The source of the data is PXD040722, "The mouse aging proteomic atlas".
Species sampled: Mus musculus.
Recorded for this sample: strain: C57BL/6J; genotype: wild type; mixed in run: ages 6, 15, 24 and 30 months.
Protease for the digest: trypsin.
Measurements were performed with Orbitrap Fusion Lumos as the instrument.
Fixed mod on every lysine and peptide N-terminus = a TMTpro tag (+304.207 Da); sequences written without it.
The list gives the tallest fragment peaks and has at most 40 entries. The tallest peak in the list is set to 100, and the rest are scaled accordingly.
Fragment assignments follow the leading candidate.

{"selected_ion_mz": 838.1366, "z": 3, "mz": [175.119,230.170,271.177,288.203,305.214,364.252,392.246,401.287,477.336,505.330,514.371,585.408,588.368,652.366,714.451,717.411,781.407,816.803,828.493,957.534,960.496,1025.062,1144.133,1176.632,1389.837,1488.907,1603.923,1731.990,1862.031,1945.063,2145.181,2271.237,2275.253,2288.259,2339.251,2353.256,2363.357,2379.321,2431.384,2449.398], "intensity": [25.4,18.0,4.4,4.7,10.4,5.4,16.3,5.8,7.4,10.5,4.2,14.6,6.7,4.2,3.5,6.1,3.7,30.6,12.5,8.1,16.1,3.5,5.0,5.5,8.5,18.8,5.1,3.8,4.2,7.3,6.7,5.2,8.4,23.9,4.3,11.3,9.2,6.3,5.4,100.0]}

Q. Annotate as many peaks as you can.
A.
175.119	y1
288.203	y2
401.287	y3
514.371	y4
585.408	y5
714.451	y6
828.493	y7
957.534	y8
1389.837	y9
1488.907	y10
1603.923	y11
1731.990	y12
392.246	b1
505.330	b2
652.366	b3
781.407	b4
271.177	y2-NH3
588.368	b3-CH4SO
717.411	b4-CH4SO
960.496	b6-CH4SO
364.252	a1
477.336	a2
816.803	precursor-CH4SO+++
305.214	intact tag

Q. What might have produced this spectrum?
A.
1. SLM(+15.99)EQDVKENEALLLR, 0.99

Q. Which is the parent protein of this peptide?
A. Fermitin family homolog 2 (Fermt2, Q8CIB5), residues 258 to 273.

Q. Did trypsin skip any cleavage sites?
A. 1 missed: after K8.

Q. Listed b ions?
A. b1, b2, b3 and b4.